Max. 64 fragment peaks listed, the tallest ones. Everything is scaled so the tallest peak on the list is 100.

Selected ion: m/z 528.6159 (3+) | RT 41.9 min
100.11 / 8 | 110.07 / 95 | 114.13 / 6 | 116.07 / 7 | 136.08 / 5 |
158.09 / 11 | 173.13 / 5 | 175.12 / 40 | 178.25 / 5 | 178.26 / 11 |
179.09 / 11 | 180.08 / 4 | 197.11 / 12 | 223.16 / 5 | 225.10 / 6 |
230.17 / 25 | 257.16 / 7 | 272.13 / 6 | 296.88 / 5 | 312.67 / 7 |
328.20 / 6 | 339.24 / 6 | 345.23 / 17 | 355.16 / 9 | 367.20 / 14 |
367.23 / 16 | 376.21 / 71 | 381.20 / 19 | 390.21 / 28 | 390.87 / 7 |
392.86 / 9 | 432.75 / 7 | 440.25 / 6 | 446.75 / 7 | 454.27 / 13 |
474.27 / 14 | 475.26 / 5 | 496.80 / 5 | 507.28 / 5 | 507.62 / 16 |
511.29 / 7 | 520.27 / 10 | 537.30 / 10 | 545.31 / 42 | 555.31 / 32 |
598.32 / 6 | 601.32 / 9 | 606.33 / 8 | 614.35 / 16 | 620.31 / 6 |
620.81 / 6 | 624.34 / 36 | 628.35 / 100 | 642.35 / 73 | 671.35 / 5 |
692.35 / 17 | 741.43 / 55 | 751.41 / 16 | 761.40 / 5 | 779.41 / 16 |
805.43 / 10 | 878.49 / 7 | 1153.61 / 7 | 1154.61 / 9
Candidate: (+229.16)-HSTSHLM(+15.99)AEAVR, 0.99
Mods: a TMT 6/10/11-plex tag on the N-terminus and oxidation on M7; Elemental formula: C63[13C]4H111N20[15N]O21S; Calculated monoisotopic mass: 1582.8089 Da; Error: +10.7 ppm; Share of listed intensity explained: 76%; Backbone bonds with an ion: 10 of 11; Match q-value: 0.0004; Source protein: Threonine--tRNA ligase (thrS, B8FZH0); Residues: 74-85; Residues whose order the peaks leave open: A10-V11
Annotated peaks: 175.12: y1 +R, 345.23: y3 +AV, 474.27: y4 +E, 545.31: y5 +A, 692.35: y6 +M(+15.99), 805.43: y7 +L, 367.23: b1 +(+229.16)-H, 454.27: b2 +S, 555.31: b3 +T, 642.35: b4 +S, 779.41: b5 +H, 390.21: b5^2, 446.75: b6^2 +L, 520.27: b7^2 +M(+15.99), 620.31: b9^2 +AE, 158.09: y1-17, 257.16: y2-17, 328.20: y3-17, 628.35: y6-64, 741.43: y7-64, 878.49: y8-64, 1153.61: y11-64, 537.30: b3-18, 624.34: b4-18, 312.67: b4-18^2, 761.40: b5-18, 381.20: b5-18^2, 339.24: a1, 614.35: a4, 751.41: a5, 507.28: precursor-64^3, 197.11: int(SH-28), 225.10: int(SH), 272.13: int(AEA), 110.07: imm(H), 230.17: intact tag, 620.81: b9^2 isotope, 1154.61: y11-64 isotope

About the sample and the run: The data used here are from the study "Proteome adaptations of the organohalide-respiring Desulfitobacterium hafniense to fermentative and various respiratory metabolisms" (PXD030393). Organism(s): Desulfitobacterium hafniense DCB-2. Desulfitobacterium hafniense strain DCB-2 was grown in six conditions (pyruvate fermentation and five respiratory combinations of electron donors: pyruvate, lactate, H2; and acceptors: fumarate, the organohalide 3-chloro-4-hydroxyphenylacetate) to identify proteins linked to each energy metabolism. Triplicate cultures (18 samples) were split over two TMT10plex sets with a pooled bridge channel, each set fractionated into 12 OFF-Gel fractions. Conditions of this sample: strain: DCB-2; material: cells; extract: OFF-Gel peptide fraction; fraction: 12. Proteolysis was carried out with trypsin. Instrument used: Orbitrap Fusion Lumos. Fragmentation used: HCD.